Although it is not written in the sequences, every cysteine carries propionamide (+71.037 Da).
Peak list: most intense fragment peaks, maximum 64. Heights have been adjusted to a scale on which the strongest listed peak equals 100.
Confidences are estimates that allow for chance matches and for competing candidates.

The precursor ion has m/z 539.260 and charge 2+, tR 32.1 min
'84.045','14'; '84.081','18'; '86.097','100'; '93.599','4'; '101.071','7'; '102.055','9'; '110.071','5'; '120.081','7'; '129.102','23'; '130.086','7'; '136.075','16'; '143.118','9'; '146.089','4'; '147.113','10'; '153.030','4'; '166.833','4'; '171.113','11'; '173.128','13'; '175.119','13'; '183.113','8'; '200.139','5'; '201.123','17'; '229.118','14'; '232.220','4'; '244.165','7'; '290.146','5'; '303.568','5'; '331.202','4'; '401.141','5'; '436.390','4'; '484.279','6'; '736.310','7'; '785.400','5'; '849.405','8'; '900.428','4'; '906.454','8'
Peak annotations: 84.045 -> E-H2O immonium | 84.081 -> K-NH3 immonium | 86.097 -> L/I immonium | 102.055 -> E immonium | 129.102 -> y1-H2O | 130.086 -> y1-NH3 | 147.113 -> y1 | 201.123 -> a2 | 229.118 -> b2 | 244.165 -> y2 | 331.202 -> y3 | 736.310 -> y6 | 785.400 -> y7-CH4SO | 849.405 -> y7 | 900.428 -> y8-CH4SO
Top candidate: LDLEM(+15.99)ESPK [99%]
Modifications: oxidation on M5 | Calculated monoisotopic mass: 1076.5060 Da | Matched intensity: 63% | Source protein: Platelet-derived growth factor receptor alpha (PDGFRA, A0A3Q1ME99) | Observed mass: 1076.505 Da | Residues the ladder does not order: L1-D2, E4-E6

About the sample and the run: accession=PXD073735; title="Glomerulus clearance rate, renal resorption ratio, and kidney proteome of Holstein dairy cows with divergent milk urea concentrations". The sample was obtained from Bos taurus. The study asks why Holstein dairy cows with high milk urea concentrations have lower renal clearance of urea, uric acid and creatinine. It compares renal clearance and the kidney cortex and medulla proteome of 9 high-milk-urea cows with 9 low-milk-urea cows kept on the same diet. Sample conditions: strain: German Holstein; material: kidney cortex and medulla; medium: total mixed ration, 15% crude protein. The enzyme used for digestion was trypsin. MS used: Q Exactive HF.